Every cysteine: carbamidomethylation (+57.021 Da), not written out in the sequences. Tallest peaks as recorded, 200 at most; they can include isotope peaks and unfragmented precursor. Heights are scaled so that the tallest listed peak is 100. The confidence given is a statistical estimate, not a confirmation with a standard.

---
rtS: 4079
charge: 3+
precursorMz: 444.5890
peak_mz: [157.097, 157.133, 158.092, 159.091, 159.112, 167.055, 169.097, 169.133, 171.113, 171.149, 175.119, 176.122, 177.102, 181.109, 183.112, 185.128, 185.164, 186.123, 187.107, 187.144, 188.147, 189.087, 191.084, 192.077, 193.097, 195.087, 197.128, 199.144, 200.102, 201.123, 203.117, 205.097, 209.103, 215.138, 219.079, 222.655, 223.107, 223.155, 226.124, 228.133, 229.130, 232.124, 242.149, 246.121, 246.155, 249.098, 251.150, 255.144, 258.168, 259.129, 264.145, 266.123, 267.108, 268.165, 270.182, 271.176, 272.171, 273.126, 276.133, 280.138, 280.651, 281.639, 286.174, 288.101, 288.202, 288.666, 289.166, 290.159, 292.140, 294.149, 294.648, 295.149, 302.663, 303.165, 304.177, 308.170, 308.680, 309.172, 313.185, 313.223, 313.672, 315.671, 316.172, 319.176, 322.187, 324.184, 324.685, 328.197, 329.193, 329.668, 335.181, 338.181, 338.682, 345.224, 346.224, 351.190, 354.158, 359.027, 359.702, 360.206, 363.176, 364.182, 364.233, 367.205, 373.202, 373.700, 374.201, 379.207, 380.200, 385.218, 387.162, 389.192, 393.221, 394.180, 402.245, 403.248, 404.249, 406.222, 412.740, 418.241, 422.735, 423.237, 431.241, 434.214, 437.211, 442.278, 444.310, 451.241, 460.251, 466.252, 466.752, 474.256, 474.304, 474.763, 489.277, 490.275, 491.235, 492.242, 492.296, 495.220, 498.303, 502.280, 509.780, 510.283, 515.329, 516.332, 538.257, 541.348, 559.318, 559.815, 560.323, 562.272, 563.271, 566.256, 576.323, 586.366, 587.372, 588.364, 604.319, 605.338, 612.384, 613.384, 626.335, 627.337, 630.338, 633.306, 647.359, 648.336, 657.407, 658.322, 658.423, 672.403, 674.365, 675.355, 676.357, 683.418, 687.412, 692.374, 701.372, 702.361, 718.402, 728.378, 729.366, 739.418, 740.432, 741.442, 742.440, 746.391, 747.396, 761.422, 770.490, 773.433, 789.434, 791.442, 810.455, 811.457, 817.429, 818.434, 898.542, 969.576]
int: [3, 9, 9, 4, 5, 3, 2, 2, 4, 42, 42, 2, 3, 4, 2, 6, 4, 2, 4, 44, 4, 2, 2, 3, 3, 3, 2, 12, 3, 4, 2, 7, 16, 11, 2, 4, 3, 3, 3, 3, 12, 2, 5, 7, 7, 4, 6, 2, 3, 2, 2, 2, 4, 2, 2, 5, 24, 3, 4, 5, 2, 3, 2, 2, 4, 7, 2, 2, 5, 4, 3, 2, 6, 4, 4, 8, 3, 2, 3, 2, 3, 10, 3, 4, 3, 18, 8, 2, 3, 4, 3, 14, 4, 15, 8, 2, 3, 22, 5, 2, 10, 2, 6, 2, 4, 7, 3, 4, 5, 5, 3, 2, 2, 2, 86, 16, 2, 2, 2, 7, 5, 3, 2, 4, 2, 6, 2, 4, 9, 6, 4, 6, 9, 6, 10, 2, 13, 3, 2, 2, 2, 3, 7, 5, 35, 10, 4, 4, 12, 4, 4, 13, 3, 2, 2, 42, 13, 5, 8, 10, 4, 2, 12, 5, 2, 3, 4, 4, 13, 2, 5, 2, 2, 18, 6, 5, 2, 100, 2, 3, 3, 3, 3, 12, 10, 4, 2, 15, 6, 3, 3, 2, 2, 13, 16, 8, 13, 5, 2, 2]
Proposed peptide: APGHAQLAALGVAR (very strong)
PTMs: none; Molecular formula: C58H98N20O16; Monoisotopic mass: 1330.7470 Da; Mass error: -1.3 ppm; Share of listed intensity explained: 38%; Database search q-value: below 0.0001; Precursor neutral mass: 1330.745 Da; Order not shown by the fragments: A1-P2, G3-H4
Annotation: 158.092 -> y1-NH3, 169.097 -> b2, 175.119 -> y1, 176.122 -> y1 13C, 228.133 -> int GVA, 229.130 -> y2-NH3, 242.149 -> int ALG, 246.155 -> y2, 258.168 -> y5++, 266.123 -> int GHA, 270.182 -> int LGV, 273.126 -> b6-NH3++, 281.639 -> b6++, 292.140 -> int PGH, 313.185 -> int AQL, 328.197 -> y3-NH3, 329.668 -> b7-NH3++, 335.181 -> a4, 338.181 -> b7++, 338.682 -> b7++ 13C, 345.224 -> y3, 363.176 -> b4, 364.182 -> b4 13C, 373.700 -> b8++, 374.201 -> b8++ 13C, 385.218 -> y4-NH3, 394.180 -> int GHAQ, 402.245 -> y4, 403.248 -> y4 13C, 404.249 -> y4 13C2, 406.222 -> a5, 434.214 -> b5, 491.235 -> int PGHAQ, 492.242 -> int PGHAQ 13C, 498.303 -> y5-NH3, 515.329 -> y5, 516.332 -> y5 13C, 562.272 -> b6, 563.271 -> b6 13C, 586.366 -> y6, 587.372 -> y6 13C, 604.319 -> int PGHAQL, 647.359 -> a7, 657.407 -> y7, 675.355 -> b7, 676.357 -> b7 13C, 718.402 -> a8, 728.378 -> b8-H2O, 729.366 -> b8-NH3, 746.391 -> b8, 747.396 -> b8 13C, 770.490 -> y8, 789.434 -> a9, 817.429 -> b9, 818.434 -> b9 13C, 898.542 -> y9, 969.576 -> y10

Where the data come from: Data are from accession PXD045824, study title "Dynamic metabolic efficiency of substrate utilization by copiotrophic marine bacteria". Organisms in this study: Alteromonas macleodii and Ruegeria pomeroyi DSS-3. Sample details: strain: DSS-3; material: cells; medium: acetate. Proteolysis: trypsin. The measurements were made on Orbitrap Fusion.